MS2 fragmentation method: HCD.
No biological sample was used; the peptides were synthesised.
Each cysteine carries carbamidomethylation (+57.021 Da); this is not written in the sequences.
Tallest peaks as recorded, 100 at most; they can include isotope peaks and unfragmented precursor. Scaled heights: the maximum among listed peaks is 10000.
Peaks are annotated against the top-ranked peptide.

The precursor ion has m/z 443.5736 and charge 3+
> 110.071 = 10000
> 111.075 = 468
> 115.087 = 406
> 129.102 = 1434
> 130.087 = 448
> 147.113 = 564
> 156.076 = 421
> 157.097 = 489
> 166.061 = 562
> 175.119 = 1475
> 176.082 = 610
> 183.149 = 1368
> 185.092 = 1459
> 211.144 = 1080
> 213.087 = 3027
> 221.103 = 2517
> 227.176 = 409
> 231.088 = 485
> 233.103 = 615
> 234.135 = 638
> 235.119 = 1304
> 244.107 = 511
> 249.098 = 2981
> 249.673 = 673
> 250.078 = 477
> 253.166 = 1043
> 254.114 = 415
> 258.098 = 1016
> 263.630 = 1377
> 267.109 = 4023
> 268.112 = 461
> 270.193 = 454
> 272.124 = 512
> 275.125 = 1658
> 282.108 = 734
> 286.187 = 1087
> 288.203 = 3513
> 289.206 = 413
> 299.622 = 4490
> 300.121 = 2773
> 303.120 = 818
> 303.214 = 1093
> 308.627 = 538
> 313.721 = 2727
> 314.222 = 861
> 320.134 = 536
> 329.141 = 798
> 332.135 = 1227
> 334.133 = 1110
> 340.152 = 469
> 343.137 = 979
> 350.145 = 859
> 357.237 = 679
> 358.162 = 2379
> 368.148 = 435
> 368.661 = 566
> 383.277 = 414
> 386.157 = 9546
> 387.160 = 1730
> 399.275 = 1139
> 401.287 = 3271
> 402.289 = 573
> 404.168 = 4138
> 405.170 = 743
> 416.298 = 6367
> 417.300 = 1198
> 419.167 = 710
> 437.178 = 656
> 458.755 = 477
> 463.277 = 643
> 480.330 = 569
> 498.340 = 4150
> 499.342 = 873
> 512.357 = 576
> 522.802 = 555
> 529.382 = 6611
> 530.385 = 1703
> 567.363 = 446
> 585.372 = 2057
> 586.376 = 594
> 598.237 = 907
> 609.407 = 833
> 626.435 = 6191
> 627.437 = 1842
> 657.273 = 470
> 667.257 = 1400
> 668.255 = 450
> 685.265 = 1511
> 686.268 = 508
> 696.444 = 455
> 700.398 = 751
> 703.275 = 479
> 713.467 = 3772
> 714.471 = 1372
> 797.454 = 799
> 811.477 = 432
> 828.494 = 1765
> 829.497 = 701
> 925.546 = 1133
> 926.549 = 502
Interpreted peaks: y1 +K at 147.113 | y2 +R at 303.214 | y3 +L at 416.298 | y4 +L at 529.382 | y5 +P at 626.435 | y5++ at 313.721 | y6 +S at 713.467 | y6++ at 357.237 | y7 +D at 828.494 | y8 +P at 925.546 | y8++ at 463.277 | b2 +EH at 267.109 | b3 +H at 404.168 | b5++ +PD at 308.627 | b6 +S at 703.275 | y1-H2O at 129.102 | y1-NH3 at 130.087 | y2-NH3 at 286.187 | y3-NH3 at 399.275 | y4-NH3 at 512.357 | y5-NH3 at 609.407 | y6-NH3 at 696.444 | y9-H2O++ at 522.802 | b2-H2O at 249.098 | b3-H2O at 386.157 | b5-H2O at 598.237 | b5-H2O++ at 299.622 | b6-H2O at 685.265 | b6-H2O++ at 343.137 | SP-CO internal at 157.097 | PL-CO internal at 183.149 | SP internal at 185.092 | PL internal at 211.144 | PD internal at 213.087 | LL internal at 227.176 | HP internal at 235.119 | LR internal at 270.193 | HH internal at 275.125 | PDS-H2O internal at 282.108 | PDS internal at 300.121 | HPD internal at 350.145 | LLR internal at 383.277 | HPDS internal at 437.178 | PLLR internal at 480.330 | imm H at 110.071 | imm H iso1 at 111.075 | b2 iso1 at 268.112 | y5++ iso1 at 314.222 | b3-H2O iso1 at 387.160 | b3 iso1 at 405.170 | y3 iso1 at 417.300 | y4 iso1 at 530.385 | y5 iso1 at 627.437 | b6-H2O iso1 at 686.268 | y6 iso1 at 714.471 | y7 iso1 at 829.497 | y8 iso1 at 926.549
Putative peptide: EHHPDSPLLRK
Chance of being right: 99%
Chemical formula: C58H93N19O17
Intensity explained: 71%
Bonds covered: 9 of 10